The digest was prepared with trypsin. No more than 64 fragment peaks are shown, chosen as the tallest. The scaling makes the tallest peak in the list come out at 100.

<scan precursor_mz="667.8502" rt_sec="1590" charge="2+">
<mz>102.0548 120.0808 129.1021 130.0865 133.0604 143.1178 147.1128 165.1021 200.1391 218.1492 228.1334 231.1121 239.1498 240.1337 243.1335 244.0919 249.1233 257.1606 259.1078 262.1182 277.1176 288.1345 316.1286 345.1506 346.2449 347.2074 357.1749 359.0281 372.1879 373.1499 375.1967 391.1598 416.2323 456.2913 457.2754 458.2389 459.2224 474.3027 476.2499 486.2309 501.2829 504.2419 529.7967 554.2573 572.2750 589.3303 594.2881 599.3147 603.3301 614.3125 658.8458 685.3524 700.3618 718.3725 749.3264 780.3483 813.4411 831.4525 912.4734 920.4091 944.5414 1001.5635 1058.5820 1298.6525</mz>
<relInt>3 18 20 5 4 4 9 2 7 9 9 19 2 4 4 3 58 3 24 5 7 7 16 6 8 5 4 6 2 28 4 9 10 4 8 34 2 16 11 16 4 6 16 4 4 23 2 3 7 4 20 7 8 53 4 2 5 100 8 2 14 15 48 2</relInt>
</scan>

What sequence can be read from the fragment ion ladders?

The neutral mass of the precursor (m/z 667.8502, 2+) is 1333.686 Da.

y ladder from the C-terminus, baseline water + proton = 19.018:
y1 147.1128: +128.0950 = K
y2 218.1492: +71.0364 = A
y3 346.2449: +128.0957 = K
y4 474.3027: +128.0578 = Q
y5 589.3303: +115.0276 = D
y6 718.3725: +129.0422 = E
y7 831.4525: +113.0800 = L/I
y8 944.5414: +113.0889 = L/I
y9 1001.5635: +57.0221 = G
y10 1058.5820: +57.0185 = G
Step from the last y ion to MH+: 276.11 = a gap (could be E + F, in either order)

In the b series, reading runs from the N-terminus and begins at a proton (1.007):
b2 277.1176: +276.1103 = a gap (could be E + F, in either order)
b(n) 391.1598: +114.0422 = a mass that would fit N, or G + G
b(n) 504.2419: +113.0821 = L/I

From these steps alone: <gap 276.1103>GGLLEDQKAK. Each L may be isoleucine.

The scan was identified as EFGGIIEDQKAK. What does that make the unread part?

EF weighs 276.111, for the gap of 276.1103.
Peptide mass: 1333.688 Da (calculated).

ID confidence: 0.99
Fragment annotation: 102.05 -> a1 | 120.08 -> imm. F | 129.10 -> y1-H2O | 130.09 -> y1-NH3 | 147.11 -> y1 | 200.14 -> y2-H2O | 218.15 -> y2 | 228.13 -> internal GGI | 243.13 -> internal IE | 244.09 -> internal DQ | 249.12 -> a2 | 257.16 -> internal QK | 259.11 -> b2-H2O | 262.12 -> internal FGG | 277.12 -> b2 | 316.13 -> b3-H2O | 346.24 -> y3 | 372.19 -> internal DQK | 373.15 -> b4-H2O | 391.16 -> b4 | 416.23 -> y7²⁺ | 456.29 -> y4-H2O | 457.28 -> y4-NH3 | 474.30 -> y4 | 476.25 -> a5 | 486.23 -> b5-H2O | 501.28 -> y9²⁺ | 504.24 -> b5 | 529.80 -> y10²⁺ | 589.33 -> y5 | 599.31 -> b6-H2O | 603.33 -> y11²⁺ | 658.85 -> parent-H2O²⁺ | 700.36 -> y6-H2O | 718.37 -> y6 | 813.44 -> y7-H2O | 831.45 -> y7 | 944.54 -> y8 | 1001.56 -> y9 | 1058.58 -> y10